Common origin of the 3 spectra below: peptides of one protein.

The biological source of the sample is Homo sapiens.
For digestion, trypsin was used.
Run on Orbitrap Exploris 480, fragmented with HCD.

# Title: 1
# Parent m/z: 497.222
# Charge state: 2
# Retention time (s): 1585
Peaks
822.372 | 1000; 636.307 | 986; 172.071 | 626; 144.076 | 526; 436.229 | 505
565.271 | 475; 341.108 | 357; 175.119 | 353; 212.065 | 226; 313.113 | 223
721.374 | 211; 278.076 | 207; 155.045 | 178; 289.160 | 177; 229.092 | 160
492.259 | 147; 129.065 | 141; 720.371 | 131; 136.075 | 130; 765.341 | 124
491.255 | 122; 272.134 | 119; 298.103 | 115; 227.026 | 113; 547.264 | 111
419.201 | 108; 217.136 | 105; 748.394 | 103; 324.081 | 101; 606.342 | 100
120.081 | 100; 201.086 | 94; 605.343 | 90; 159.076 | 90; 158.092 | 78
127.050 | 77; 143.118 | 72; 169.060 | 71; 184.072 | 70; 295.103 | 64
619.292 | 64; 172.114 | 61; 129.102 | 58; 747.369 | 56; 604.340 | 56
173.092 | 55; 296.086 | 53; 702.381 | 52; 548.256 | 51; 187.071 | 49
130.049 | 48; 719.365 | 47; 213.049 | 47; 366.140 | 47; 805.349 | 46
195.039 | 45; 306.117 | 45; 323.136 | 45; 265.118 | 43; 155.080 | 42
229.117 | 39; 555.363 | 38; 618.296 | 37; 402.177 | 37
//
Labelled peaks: 175.119 = y_1 +R; 289.160 = y_2 +N; 436.229 = y_3 +F; 565.271 = y_4 +E; 636.307 = y_5 +A; 822.372 = y_7 +GE; 172.071 = b_1 +(carb)-Q; 229.092 = b_2 +G; 158.092 = y_1-NH3; 272.134 = y_2-NH3; 419.201 = y_3-NH3; 547.264 = y_4-H2O; 618.296 = y_5-H2O; 805.349 = y_7-NH3; 212.065 = b_2-NH3; 341.108 = b_3-NH3; 144.076 = a_1; 159.076 = int(GE-CO); 169.060 = int(GE-H2O); 173.092 = int(EA-CO); 187.071 = int(GE); 201.086 = int(EA); 120.081 = imm(F)
Proposed peptide: (carb)-QGEAEFNR (85%); alternatively other (15%)

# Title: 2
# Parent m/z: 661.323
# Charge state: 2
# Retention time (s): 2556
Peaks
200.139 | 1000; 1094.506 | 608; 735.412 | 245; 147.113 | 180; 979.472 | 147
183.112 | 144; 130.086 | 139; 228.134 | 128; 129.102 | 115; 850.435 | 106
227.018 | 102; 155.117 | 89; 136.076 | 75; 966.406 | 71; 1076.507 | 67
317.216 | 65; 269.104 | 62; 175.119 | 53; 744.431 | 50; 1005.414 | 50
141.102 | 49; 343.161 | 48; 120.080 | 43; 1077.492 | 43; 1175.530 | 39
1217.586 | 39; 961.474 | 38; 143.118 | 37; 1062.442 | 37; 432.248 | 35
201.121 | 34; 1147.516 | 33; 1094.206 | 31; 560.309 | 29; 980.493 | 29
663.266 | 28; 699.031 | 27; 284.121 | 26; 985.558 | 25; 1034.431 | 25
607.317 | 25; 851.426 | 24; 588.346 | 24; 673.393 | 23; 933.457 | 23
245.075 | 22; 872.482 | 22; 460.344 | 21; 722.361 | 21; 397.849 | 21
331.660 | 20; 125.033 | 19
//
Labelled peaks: 147.113 = y_1 +K; 317.216 = y_3 +GL; 432.248 = y_4 +D; 588.346 = y_5 +R; 735.412 = y_6 +F; 850.435 = y_7 +D; 979.472 = y_8 +E; 1094.506 = y_9 +D; 228.134 = b_2 +NI; 343.161 = b_3 +D; 1005.414 = b_8; 1062.442 = b_9 +G; 1175.530 = b_10 +L; 129.102 = y_1-H2O; 130.086 = y_1-NH3; 961.474 = y_8-H2O; 1076.507 = y_9-H2O; 1077.492 = y_9-NH3; 200.139 = a_2; 245.075 = int(DE); 120.080 = imm(F)
Proposed peptide: NIDEDFRDGLK (99%)

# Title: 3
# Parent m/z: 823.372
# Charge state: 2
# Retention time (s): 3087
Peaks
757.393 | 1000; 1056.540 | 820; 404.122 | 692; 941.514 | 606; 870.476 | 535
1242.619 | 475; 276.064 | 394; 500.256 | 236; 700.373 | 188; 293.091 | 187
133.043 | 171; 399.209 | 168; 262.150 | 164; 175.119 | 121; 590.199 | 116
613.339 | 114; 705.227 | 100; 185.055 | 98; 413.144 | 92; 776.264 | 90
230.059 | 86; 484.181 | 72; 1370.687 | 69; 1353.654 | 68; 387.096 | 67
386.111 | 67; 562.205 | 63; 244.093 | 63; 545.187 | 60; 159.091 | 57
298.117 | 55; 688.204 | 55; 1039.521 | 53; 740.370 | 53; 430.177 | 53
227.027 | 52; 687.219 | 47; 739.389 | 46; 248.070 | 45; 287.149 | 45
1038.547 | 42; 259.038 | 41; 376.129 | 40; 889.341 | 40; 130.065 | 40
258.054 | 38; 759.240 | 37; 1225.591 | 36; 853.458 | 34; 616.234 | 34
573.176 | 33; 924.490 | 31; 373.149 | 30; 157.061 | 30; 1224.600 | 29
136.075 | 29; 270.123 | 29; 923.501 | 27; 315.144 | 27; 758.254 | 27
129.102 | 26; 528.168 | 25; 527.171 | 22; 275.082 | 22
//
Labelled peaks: 175.119 = y_1 +R; 262.150 = y_2 +S; 399.209 = y_3 +H; 500.256 = y_4 +T; 613.339 = y_5 +L; 700.373 = y_6 +S; 757.393 = y_7 +G; 870.476 = y_8 +L; 941.514 = y_9 +A; 1056.540 = y_10 +D; 1242.619 = y_11 +W; 1370.687 = y_12 +Q; 276.064 = b_2 +C(cam)D; 404.122 = b_3 +Q; 590.199 = b_4 +W; 705.227 = b_5 +D; 776.264 = b_6 +A; 889.341 = b_7 +L; 739.389 = y_7-H2O; 740.370 = y_7-NH3; 853.458 = y_8-NH3; 923.501 = y_9-H2O; 924.490 = y_9-NH3; 1039.521 = y_10-NH3; 1224.600 = y_11-H2O; 1225.591 = y_11-NH3; 1353.654 = y_12-NH3; 258.054 = b_2-H2O; 386.111 = b_3-H2O; 387.096 = b_3-NH3; 573.176 = b_4-NH3; 687.219 = b_5-H2O; 688.204 = b_5-NH3; 758.254 = b_6-H2O; 759.240 = b_6-NH3; 133.043 = a_1; 248.070 = a_2; 376.129 = a_3; 562.205 = a_4; 244.093 = int(DQ); 287.149 = int(QW-CO); 315.144 = int(QW); 373.149 = int(WDA); 159.091 = imm(W)
Proposed peptide: C(cam)DQWDALGSLTHSR (99%)

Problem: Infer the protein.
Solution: Alpha-actinin-4 (ACTN4, O43707).

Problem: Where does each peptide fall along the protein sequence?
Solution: NIDEDFRDGLK (73-83), CDQWDALGSLTHSR (499-512), QGEAEFNR (806-813).

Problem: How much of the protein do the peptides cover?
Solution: 33/911 residues (4%).